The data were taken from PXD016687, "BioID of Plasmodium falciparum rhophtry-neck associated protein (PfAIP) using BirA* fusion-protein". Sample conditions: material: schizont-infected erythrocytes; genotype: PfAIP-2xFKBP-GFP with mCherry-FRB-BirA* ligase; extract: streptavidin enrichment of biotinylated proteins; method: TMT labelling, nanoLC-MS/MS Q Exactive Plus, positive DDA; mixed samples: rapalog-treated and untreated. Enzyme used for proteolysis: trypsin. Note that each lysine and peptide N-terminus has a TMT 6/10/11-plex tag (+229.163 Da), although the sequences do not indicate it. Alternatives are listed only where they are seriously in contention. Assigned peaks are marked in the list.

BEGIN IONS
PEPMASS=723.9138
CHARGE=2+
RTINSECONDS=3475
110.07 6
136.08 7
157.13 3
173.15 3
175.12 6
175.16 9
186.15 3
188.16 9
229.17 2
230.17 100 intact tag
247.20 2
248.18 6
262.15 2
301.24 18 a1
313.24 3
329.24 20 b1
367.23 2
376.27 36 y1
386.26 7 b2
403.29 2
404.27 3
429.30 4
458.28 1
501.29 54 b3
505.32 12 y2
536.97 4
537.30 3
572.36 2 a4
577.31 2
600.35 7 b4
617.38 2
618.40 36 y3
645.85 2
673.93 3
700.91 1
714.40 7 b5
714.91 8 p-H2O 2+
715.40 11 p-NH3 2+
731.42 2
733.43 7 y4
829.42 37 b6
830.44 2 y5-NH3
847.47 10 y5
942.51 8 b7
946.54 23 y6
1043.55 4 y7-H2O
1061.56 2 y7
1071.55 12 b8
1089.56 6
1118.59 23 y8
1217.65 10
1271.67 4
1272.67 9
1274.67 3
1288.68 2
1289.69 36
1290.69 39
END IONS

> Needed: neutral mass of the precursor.
Neutral mass: 1445.813 Da; formula: (m/z − 1.00728) × 2.

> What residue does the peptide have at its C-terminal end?
The residue is lysine (K).

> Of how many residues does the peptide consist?
A total of 9 residues.

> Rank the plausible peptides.
VGDVNDLEK - firm, 99%

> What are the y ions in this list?
y1, y2, y3, y4, y5, y6, y7 and y8.

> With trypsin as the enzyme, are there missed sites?
None were missed.

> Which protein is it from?
Eukaryotic translation initiation factor 3 subunit E (PF3D7_0528200, Q8I3I5), residues 34 to 42.